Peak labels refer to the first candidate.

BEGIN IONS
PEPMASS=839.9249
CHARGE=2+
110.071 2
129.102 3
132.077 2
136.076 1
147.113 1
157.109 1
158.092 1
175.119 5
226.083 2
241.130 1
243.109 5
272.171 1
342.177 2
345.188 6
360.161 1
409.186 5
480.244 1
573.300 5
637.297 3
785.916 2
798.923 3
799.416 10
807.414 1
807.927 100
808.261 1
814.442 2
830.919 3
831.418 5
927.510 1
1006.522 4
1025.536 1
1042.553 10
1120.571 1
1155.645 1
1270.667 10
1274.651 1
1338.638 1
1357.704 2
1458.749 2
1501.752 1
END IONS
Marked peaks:
175.12 y1+ +R
409.19 y3+ +SM[Oxidation]
637.30 y5+ +LD
814.44 b7+
1042.55 b9+ +ID
1155.65 b10+ +L
1270.67 b11+ +D
1357.70 b12+ +S
157.11 y1-H2O+
158.09 y1-NH3+
345.19 y3-CH4SO+
573.30 y5-CH4SO+
1458.75 y13-CH4SO+
241.13 b2-NH3+
1025.54 b9-NH3+
807.93 prec-CH4SO++
830.92 prec-H2O++
831.42 prec-NH3++
Best match: RTVQSLEIDLDSM[Oxidation]R
Posterior probability: 99%
Calculated monoisotopic mass: 1677.8356 Da; Mass error: -0.2 ppm; Explained intensity: 78%; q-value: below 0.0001; Source protein: Keratin, type I cytoskeletal 18 (KRT18, P05783); Residues: 301-314

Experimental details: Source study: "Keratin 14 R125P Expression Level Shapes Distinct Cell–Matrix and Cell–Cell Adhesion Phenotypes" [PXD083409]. Source species: Homo sapiens. Sample conditions: material: integrin adhesion complexes from keratinocytes; time: 72 h culture; extract: DTBP-crosslinked integrin adhesion complex isolation, in-gel trypsin digestion. The sample was digested using trypsin. Instrument for these spectra: Q Exactive HF.